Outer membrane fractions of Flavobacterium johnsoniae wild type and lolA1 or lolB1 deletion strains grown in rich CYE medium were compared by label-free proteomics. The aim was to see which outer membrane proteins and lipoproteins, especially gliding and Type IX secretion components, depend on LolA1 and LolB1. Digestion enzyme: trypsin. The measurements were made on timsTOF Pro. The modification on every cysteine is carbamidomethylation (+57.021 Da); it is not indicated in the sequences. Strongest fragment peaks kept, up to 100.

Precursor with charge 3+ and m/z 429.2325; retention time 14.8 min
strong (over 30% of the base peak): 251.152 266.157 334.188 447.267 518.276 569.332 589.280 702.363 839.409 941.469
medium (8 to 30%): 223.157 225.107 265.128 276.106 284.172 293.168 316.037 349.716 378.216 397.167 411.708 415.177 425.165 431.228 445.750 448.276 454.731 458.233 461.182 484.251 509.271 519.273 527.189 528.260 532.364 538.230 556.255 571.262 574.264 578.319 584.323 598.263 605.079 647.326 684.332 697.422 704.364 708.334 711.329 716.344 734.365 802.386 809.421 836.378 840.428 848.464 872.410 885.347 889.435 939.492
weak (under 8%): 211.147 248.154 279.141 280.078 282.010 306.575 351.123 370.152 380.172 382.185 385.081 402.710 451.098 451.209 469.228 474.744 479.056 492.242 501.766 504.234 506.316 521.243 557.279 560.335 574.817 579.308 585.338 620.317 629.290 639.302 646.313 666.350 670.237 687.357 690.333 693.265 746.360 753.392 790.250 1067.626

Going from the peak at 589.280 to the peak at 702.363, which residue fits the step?
The gap is 113.083, which matches leucine or isoleucine (L/I), residue mass 113.084.

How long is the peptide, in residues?
Peptide length = 11 residues.

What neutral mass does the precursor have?
Using (m/z − 1.00728) × 3, the mass is 1284.676 Da.

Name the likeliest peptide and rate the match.
HIPVHIMSSHK
Assignment confidence: 0.99

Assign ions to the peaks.
  284.172 y2 +HK
  458.233 y4 +SS
  589.280 y5 +M
  702.363 y6 +I
  839.409 y7 +H
  518.276 y9^2 +PV
  574.817 y10^2 +I
  251.152 b2 +HI
  447.267 b4 +PV
  584.323 b5 +H
  697.422 b6 +I
  501.766 b9^2 +MSS
  571.262 y5-18
  411.708 y7-17^2
  509.271 y9-18^2
  223.157 a2
  334.188 int PVH

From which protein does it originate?
histidine kinase (BKM63_15460, A0A1J7BR68), residues 872 to 882; number of other genes with the same peptide: 1.

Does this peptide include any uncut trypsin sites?
No, none.